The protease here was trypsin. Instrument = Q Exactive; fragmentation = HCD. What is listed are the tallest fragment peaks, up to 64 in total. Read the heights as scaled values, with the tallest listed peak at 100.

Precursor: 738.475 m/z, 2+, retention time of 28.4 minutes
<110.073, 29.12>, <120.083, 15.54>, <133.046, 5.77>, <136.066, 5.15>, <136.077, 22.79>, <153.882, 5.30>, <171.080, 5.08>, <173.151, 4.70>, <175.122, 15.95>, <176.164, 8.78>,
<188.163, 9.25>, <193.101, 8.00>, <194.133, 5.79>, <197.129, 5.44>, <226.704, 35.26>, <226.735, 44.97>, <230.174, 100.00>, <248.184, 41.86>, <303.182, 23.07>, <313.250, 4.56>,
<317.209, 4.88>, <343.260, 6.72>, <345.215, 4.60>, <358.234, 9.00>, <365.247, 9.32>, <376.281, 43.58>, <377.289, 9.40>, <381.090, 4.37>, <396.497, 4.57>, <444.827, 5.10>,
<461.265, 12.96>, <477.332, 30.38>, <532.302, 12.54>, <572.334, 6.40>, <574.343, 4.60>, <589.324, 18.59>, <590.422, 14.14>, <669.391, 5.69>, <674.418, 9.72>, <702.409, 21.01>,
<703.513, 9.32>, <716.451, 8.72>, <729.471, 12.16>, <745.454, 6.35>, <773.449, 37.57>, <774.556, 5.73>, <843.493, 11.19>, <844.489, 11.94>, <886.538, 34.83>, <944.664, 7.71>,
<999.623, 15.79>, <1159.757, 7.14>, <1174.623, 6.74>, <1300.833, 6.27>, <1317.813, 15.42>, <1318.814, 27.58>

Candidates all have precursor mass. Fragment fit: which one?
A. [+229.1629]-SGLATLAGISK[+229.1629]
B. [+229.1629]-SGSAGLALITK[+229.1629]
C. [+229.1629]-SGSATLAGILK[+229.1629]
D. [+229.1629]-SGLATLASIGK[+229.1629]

[+229.1629]-SGSAGLALITK[+229.1629], option B. Looking at matched b and y ions, we get 4 for A, 15 for B, 6 for C and 4 for D.

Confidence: 99%
Ions assigned: 230.174 whole tag; 376.281 y_1; 773.449 b_7; 886.538 b_8; 477.332 y_2; 702.409 b_6; 589.324 b_5; 999.623 b_9; 590.422 y_3; 461.265 b_3; 532.302 b_4; 729.471 precursor-H2O(2+); 674.418 a_6; 377.289 y_1 isotope; 703.513 y_4; 944.664 y_7; 1159.757 y_10; 745.454 a_7; 774.556 y_5; 317.209 b_1